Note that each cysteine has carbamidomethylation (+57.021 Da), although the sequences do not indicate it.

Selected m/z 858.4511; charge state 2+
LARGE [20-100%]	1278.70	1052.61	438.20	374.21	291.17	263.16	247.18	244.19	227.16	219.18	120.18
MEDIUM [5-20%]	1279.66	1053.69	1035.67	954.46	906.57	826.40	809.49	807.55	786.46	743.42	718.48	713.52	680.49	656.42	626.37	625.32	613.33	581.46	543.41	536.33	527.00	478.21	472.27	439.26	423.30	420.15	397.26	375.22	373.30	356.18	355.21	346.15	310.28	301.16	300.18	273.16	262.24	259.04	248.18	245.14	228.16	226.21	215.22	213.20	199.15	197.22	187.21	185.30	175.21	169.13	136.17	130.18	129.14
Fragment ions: 244.19 [y2], 373.30 [y3], 472.27 [y4], 543.41 [y5], 656.42 [y6], 743.42 [y7], 1052.61 [y10], 527.00 [y10++], 1278.70 [y12], 713.52 [y13++], 291.17 [b2], 438.20 [b3], 129.14 [y1-H2O], 226.21 [y2-H2O], 227.16 [y2-NH3], 355.21 [y3-H2O], 356.18 [y3-NH3], 1035.67 [y10-NH3], 273.16 [b2-H2O], 420.15 [b3-H2O], 263.16 [a2], 120.18 [imm F], 439.26 [b3 isotope], 1053.69 [y10 isotope], 1279.66 [y12 isotope]
Likeliest peptide: M(ox)E(me)FPEPVISIAVEPK
ID confidence: 90%
Formula: C79H126N16O24S; Monoisotopic mass: 1714.8852 Da; Precursor mass error: +1.4 ppm; Bonds covered: 9 of 14; Precursor neutral mass: 1714.888 Da

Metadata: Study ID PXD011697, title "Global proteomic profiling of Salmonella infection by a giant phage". Source organism: Salmonella phage SPN3US. Sample details: material: cells; medium: M9CA medium with glucose. For digestion, trypsin was used. Acquired on Orbitrap Fusion Lumos. Expect fragment mass errors of up to 0.5 m/z.